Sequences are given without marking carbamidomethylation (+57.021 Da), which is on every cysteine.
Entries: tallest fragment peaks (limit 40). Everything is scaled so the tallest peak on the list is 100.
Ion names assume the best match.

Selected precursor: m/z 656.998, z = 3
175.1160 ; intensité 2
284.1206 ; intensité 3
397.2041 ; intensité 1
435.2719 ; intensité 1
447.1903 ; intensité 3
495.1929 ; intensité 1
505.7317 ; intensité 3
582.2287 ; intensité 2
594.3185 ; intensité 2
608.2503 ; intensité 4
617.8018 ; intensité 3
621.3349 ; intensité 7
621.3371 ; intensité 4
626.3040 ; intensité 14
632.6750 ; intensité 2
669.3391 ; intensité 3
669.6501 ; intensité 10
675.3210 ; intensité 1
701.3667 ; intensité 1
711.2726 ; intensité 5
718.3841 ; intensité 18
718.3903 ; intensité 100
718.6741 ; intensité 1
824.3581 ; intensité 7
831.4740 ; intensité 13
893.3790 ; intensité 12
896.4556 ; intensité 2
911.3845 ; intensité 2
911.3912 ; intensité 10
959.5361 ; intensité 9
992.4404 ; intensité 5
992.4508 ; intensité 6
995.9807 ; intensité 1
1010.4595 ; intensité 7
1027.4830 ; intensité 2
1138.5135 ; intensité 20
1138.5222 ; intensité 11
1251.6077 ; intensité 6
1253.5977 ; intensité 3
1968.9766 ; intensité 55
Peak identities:
175.1160,y1 +R
435.2719,y3 +IF
621.3349,y5 +GE
718.3903,y6 +P
831.4740,y7 +L
959.5361,y8 +Q
495.1929,b5
582.2287,b6 +S
711.2726,b7 +E
824.3581,b8 +I
911.3845,b9 +S
1010.4595,b10 +V
505.7317,b10^2
1138.5135,b11 +Q
1251.6077,b12 +L
626.3040,b12^2
701.3667,y6-NH3
893.3790,b9-H2O
447.1903,b9-H2O^2
992.4404,b10-H2O
1968.9766,precursor
Proposed sequence: NAGDHSEISVQLPGEIFR
Confidence: very strong
Alternatives: none found
PTMs: none; Chemical formula: C85H133N25O29; Source protein: DUF302 domain-containing protein (CSP5_1827, A0A1N5WJ66); Position in protein: 84-101; Precursor neutral mass: 1967.972 Da; Residues whose order the peaks leave open: N1-H5, G14-E15, I16-F17

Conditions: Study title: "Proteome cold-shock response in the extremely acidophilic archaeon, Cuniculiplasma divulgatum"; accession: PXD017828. Organism: Cuniculiplasma divulgatum. Sample conditions: strain: S5 (JCM 30642T); material: cells; medium: modified DSMZ medium 88. Digested with trypsin.